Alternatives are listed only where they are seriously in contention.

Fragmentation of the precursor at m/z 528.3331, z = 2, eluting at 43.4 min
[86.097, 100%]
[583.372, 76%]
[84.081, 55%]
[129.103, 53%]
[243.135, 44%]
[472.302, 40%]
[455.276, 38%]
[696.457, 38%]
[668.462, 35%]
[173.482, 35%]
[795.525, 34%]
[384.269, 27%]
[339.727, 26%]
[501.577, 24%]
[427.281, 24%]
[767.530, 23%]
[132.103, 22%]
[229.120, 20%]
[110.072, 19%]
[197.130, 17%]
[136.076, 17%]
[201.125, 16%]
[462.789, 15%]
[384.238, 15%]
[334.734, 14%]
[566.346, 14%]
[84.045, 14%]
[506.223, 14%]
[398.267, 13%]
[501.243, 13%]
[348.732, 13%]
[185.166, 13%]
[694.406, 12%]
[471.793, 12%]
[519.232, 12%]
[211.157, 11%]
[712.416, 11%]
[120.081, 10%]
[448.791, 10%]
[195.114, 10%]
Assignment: RVQAKIVEL
Match confidence: 99%
PTMs: none
Theoretical neutral mass: 1054.6499 Da
Precursor error: +1.7 ppm
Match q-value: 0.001
Precursor neutral mass: 1054.652 Da
Identified fragments:
m/z 132.103: y1
m/z 384.238: b3
m/z 455.276: b4
m/z 583.372: b5
m/z 696.457: b6
m/z 348.732: b6++
m/z 795.525: b7
m/z 398.267: b7++
m/z 462.789: b8++
m/z 243.135: y2-H2O
m/z 566.346: b5-NH3
m/z 339.727: b6-H2O++
m/z 427.281: a4
m/z 668.462: a6
m/z 767.530: a7
m/z 201.125: internal VE-CO
m/z 229.120: internal VE
m/z 84.045: E-H2O immonium
m/z 84.081: K-NH3 immonium
m/z 86.097: L/I immonium

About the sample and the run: Organism(s): Homo sapiens. Recorded for this sample: run type: fraction series; strain: SK-N-MC expressing HLA-A*02:01; material: cells; health: Ewing sarcoma; treatment: interferon gamma; dose: 100 IU/mL; time: 24 h; extract: HLA class I peptides (bb7.2 immunoprecipitation); fraction: 9. The spectra come from peptides that were not subjected to protease digestion. MS/MS on Orbitrap Fusion, fragmentation by HCD.